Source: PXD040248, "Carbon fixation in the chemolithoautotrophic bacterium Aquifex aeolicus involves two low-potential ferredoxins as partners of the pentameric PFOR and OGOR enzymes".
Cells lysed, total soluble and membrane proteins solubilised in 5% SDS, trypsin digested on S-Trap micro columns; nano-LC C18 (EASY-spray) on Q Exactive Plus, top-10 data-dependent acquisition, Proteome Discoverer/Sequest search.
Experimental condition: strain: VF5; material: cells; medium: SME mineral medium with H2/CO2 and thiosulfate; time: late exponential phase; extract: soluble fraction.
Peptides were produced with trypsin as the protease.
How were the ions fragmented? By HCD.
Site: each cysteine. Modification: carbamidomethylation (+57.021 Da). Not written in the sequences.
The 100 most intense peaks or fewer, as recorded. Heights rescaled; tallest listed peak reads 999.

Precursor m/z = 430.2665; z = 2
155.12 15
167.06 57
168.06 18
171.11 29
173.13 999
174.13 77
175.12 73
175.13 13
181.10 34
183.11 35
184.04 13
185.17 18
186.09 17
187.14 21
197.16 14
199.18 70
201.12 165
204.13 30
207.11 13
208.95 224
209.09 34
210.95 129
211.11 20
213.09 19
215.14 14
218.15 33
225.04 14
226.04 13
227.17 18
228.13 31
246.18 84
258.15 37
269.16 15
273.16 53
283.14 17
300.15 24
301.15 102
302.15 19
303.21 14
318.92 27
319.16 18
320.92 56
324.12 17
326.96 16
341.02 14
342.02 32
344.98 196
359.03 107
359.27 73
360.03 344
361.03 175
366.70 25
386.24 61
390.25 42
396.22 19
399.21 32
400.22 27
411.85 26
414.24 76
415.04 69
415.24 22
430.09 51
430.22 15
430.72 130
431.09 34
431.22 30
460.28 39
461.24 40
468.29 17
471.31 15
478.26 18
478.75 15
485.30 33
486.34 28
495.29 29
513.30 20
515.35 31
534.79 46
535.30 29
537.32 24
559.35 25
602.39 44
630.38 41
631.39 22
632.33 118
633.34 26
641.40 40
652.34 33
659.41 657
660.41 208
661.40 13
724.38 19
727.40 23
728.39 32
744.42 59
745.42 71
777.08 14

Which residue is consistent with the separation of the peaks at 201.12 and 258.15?
The spacing of 57.03 matches glycine (G), whose residue mass is 57.02.

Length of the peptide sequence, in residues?
9 residues long.

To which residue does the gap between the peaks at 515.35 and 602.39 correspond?
The difference is 87.04, which corresponds to serine (S), residue mass 87.03.

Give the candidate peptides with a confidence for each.
* SLGSGVIVK, probability 99%

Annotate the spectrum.
173.13 a2, 174.13 a2 13C, 183.11 b2-H2O, 201.12 b2, 246.18 y2, 258.15 b3, 301.15 internal GSGV, 302.15 internal GSGV 13C, 359.27 y3, 515.35 y5, 602.39 y6, 641.40 y7-H2O, 659.41 y7, 660.41 y7 13C

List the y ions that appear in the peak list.
y2, y3, y5, y6 and y7.

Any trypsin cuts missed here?
Zero.

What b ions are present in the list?
b2 and b3.

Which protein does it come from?
Do family serine endopeptidase (ENJ61_00085, A0A7C5L888), residues 91 to 99.